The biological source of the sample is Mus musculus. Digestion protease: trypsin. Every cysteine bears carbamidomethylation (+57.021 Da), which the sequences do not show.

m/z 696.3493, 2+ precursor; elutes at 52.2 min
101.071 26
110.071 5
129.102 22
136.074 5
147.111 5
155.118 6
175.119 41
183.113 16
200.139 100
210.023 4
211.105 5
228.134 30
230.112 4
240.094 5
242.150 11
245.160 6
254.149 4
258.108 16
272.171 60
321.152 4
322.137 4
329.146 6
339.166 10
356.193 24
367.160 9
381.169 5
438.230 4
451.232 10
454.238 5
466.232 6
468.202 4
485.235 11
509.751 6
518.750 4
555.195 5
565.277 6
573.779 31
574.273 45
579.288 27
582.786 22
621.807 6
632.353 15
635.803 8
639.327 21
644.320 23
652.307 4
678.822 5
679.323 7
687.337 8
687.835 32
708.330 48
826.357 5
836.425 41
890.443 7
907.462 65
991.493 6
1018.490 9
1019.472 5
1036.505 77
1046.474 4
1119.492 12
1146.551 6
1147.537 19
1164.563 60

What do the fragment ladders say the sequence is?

The precursor m/z of 696.3493 at charge 2+ translates to a neutral mass of 1390.684 Da.

y ions read from the C-terminal end; the starting point is water plus a proton (19.018):
y1 175.119: +156.101 = R
y3 451.232: +276.113 = tentatively E + F, order unknown
y4 579.288: +128.056 = Q
y5 708.330: +129.042 = E
y6 836.425: +128.095 = K
y7 907.462: +71.037 = A
y8 1036.505: +129.043 = E
y9 1164.563: +128.058 = Q
Last y ion to whole peptide (MH+): 227.13 = tentatively A + R, or L/I + N, or Q + V, order unknown

b series from the N-terminal end, starting value H+ (1.007):
b2 228.134: +227.127 = tentatively A + R, or L/I + N, or Q + V, order unknown
b3 356.193: +128.059 = Q
b4 485.235: +129.042 = E

So far the sequence reads (227.127 Da)QEAKEQ(276.113 Da)R, with masses in place of the unread parts.

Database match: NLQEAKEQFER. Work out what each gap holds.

227.127: NL, 227.127 by calculation
276.113: FE, 276.111 by calculation
Whole peptide: calculated 1390.684 Da, measured 1390.684.

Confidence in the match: 99%
Matched peaks: 101.071 immonium Q; 175.119 y1; 200.139 a2; 211.105 b2-NH3; 228.134 b2; 230.112 int. QE-CO; 242.150 int. LQ; 258.108 int. QE; 329.146 int. QEA; 339.166 b3-NH3; 356.193 b3; 451.232 y3; 454.238 y7²⁺; 485.235 b4; 509.751 y8-H2O²⁺; 573.779 y9-H2O²⁺; 574.273 y9-NH3²⁺; 579.288 y4; 582.786 y9²⁺; 639.327 y10²⁺; 687.337 prec-H2O²⁺; 687.835 prec-NH3²⁺; 708.330 y5; 836.425 y6; 890.443 y7-NH3; 907.462 y7; 1018.490 y8-H2O; 1019.472 y8-NH3; 1036.505 y8; 1146.551 y9-H2O; 1147.537 y9-NH3; 1164.563 y9